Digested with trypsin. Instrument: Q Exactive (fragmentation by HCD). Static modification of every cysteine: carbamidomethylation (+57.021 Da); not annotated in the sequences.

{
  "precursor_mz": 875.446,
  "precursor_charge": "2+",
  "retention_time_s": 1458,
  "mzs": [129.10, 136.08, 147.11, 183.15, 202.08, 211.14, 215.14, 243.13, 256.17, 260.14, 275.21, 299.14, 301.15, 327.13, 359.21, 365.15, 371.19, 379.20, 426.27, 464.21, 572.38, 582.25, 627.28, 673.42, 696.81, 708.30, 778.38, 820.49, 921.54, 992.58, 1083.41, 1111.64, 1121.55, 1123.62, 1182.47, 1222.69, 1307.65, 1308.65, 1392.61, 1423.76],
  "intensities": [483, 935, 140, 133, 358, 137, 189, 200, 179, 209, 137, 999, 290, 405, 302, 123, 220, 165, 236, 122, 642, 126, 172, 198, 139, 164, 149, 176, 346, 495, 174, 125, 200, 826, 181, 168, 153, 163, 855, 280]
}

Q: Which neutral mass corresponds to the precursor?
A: Mass (neutral) 1748.877 Da, computed as (m/z − 1.00728) × 2.

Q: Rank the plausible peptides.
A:
1) YYSNVMATFTPSLKK	99%

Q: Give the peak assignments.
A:
- y1, 147.11
- y2, 275.21
- y5, 572.38
- y6, 673.42
- y7, 820.49
- y8, 921.54
- y9, 992.58
- y10, 1123.62
- y11, 1222.69
- y13, 1423.76
- b2, 327.13
- b5, 627.28
- y1-18, 129.10
- a2, 299.14
- internal SN, 202.08
- internal SNV, 301.15
- internal YSN, 365.15
- internal PSLK, 426.27
- internal YSNV, 464.21
- Y immonium, 136.08

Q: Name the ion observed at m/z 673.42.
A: m/z 673.42 corresponds to y6, i.e. the last 6 residues (TPSLKK), charge 1+.

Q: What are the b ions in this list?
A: b2 and b5.

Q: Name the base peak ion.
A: m/z: 299.14 | Ion: a2 | Description: the first 2 residues (YY), charge 1+, minus CO

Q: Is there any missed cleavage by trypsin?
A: 1, after K14.